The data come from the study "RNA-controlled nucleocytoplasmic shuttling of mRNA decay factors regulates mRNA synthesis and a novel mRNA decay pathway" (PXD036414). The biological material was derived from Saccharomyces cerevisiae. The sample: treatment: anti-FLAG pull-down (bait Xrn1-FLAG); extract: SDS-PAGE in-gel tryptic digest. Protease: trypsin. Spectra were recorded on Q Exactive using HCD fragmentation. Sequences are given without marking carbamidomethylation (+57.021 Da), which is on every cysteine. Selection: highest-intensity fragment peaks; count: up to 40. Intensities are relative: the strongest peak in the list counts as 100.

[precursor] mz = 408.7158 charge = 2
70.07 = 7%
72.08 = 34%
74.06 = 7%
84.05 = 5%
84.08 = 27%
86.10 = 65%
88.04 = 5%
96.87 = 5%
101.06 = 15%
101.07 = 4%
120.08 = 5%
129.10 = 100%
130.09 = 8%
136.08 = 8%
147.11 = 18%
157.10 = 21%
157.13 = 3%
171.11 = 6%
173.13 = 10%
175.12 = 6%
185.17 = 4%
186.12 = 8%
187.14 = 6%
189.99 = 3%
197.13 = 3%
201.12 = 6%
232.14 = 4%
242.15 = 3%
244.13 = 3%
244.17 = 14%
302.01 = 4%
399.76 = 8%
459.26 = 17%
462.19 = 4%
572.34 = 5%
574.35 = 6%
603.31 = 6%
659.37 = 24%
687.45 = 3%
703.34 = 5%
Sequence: LGAIDDGR (99%)
Mods: none; Chemical formula: C33H57N11O13; Calculated monoisotopic mass: 815.4137 Da; Neutral mass: 815.417 Da
Fragment matches:
* 86.10 = imm. L/I
* 88.04 = imm. D
* 171.11 = b2+
* 175.12 = y1+
* 232.14 = y2+
* 242.15 = b3+
* 462.19 = y4+
* 703.34 = y7+
Likely also present: GVSITNPK, charge 2, m/z 408.23; its peaks: y1+ 147.11, b2+ 157.10, b3+ 244.13, y2+ 244.17, y4+ 459.26, y5+ 572.34, y6+ 659.37